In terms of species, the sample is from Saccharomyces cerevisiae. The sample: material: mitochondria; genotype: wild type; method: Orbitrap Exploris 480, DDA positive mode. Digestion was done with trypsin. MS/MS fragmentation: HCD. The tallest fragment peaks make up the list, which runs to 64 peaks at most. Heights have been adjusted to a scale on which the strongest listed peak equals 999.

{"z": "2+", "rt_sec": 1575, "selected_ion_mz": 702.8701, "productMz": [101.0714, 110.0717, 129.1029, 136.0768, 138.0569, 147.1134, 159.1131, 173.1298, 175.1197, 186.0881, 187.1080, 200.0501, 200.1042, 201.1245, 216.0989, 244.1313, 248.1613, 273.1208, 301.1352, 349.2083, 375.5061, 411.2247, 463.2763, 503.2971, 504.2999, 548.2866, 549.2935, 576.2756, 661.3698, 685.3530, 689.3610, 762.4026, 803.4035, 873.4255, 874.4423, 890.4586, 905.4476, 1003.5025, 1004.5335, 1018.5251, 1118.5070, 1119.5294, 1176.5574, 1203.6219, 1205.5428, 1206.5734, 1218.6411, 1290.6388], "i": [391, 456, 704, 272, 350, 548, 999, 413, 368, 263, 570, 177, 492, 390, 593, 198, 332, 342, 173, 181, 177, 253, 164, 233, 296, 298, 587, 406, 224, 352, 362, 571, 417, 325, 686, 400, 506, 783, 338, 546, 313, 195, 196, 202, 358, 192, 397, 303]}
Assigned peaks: y1 at 147.11; y2 at 248.16; y3 at 349.21; y5 at 549.29; y7 at 762.40; y8 at 890.46; y11 at 1218.64; b2 at 187.11; y1-18 at 129.10; y8-17 at 873.43; a2 at 159.11; immonium Q at 101.07
First choice: SVSQLQNVAETTK
P(correct): 99%
Runners-up: n/a
Modified residues: none
Molecular formula: C58H101N17O23
Bond coverage: 7 of 12
Taxon: Saccharomyces cerevisiae
Peptide ends: one end was not made by the enzyme
Residues whose order the peaks leave open: S1-V2, S3-L5, N7-V8, A9-E10